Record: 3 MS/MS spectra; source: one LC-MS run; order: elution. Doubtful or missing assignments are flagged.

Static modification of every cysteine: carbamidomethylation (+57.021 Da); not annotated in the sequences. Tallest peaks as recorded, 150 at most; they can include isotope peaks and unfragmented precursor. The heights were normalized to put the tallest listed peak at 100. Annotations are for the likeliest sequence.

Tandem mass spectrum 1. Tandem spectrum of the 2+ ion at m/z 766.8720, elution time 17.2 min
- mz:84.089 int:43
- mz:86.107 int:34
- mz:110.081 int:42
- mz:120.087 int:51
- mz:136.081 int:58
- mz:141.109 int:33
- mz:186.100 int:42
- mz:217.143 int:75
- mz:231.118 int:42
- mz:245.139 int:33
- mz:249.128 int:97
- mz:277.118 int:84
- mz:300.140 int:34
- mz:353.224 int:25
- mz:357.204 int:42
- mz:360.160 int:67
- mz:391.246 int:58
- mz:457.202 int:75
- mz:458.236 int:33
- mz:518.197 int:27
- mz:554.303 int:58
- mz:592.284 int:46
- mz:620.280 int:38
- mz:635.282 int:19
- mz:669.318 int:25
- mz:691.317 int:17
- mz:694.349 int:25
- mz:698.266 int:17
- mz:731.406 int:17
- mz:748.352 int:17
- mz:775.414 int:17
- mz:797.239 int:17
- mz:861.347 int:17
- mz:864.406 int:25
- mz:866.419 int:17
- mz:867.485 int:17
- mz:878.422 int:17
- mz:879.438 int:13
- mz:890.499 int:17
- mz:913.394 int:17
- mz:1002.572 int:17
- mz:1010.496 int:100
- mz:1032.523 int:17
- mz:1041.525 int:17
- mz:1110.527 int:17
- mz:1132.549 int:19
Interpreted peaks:
ion	m/z
a2	249.128
b2	277.118
y4	554.303
y5	669.318
y8	1010.496
Possible sequences:
#1 EFVFPPFDYPFK [0.90]

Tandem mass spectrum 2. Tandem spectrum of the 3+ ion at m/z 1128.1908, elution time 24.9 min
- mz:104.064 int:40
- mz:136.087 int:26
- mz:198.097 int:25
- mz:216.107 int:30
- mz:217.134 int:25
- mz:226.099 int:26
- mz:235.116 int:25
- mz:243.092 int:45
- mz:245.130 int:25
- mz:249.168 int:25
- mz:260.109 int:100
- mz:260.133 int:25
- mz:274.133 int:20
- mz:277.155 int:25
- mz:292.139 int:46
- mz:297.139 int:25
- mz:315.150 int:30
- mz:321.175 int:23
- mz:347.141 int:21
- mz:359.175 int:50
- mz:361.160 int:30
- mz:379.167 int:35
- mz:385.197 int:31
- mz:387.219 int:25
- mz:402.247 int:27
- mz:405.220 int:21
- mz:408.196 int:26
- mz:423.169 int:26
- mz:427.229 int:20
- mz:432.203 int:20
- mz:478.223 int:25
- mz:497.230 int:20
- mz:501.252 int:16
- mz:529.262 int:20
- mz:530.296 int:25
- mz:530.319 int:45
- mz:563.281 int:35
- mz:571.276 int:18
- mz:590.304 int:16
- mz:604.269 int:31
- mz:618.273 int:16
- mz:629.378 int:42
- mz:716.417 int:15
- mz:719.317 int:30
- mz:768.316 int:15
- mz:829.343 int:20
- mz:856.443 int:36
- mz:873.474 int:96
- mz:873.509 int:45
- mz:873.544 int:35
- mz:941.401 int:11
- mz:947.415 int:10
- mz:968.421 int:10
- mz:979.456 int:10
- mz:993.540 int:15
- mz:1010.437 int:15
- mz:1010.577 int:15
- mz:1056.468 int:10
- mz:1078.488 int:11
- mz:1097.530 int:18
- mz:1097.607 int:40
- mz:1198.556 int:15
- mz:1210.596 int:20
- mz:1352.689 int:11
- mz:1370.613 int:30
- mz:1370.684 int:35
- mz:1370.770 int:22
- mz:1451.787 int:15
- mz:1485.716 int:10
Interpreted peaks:
ion	m/z
b2	260.109
b3	359.175
y4	402.247
y5	530.296
y6	629.378
b6-H2O	719.317
y8	873.509
y9-NH3	993.540
y10	1097.607
y12-H2O	1352.689
y12	1370.684
y13	1485.716
Possible sequences:
#1 MQVSQYLYQNAQSIWGDCISHPFVQGIGR [0.90]

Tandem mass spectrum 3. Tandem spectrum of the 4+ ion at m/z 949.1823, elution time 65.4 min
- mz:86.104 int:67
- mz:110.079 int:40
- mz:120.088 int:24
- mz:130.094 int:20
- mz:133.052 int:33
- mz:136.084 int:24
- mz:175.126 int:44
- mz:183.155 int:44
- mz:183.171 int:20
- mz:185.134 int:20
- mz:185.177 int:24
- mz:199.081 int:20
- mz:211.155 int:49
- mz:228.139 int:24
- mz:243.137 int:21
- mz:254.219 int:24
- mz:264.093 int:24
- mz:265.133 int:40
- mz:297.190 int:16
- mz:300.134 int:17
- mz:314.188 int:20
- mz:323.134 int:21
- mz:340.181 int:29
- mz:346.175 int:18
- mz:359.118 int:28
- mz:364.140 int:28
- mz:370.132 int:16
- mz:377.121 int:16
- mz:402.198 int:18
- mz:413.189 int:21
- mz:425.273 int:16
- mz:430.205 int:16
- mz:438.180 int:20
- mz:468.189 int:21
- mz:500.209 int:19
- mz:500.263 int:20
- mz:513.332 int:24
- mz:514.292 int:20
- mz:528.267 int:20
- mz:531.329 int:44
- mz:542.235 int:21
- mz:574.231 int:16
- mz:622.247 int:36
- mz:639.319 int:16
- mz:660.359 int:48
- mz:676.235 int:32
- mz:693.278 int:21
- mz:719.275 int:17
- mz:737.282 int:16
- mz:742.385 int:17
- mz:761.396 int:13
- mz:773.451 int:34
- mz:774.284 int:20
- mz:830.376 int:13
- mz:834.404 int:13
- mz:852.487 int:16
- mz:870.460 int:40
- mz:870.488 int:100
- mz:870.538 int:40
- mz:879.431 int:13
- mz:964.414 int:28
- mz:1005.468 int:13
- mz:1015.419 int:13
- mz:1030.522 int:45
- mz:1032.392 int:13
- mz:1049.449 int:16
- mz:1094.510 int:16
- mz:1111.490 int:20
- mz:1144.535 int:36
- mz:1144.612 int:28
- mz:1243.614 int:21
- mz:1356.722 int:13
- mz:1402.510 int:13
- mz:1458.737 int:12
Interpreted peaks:
ion	m/z
y3-NH3	314.188
internal PIE	340.181
internal CPIE	500.209
y5-NH3	514.292
y5	531.329
y6	660.359
b6-NH3	676.235
y7	773.451
y8-H2O	852.487
y8	870.488
y9	1030.522
y11	1243.614
y12	1356.722
Possible sequences:
#1 TTDM(+15.99)NNMCMFDGYTHYLNLVLVNCPIELSGVR [0.25]
#2 TTDMNNM(+15.99)CMFDGYTHYLNLVLVNCPIELSGVR [0.20]
#3 TTDMNNMCM(+15.99)FDGYTHYLNLVLVNCPIELSGVR [0.15]
The doubt is over which residue is modified.

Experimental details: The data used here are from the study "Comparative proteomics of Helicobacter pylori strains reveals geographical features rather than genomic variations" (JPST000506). The sample: organism: Helicobacter pylori. Protein digestion was performed with trypsin.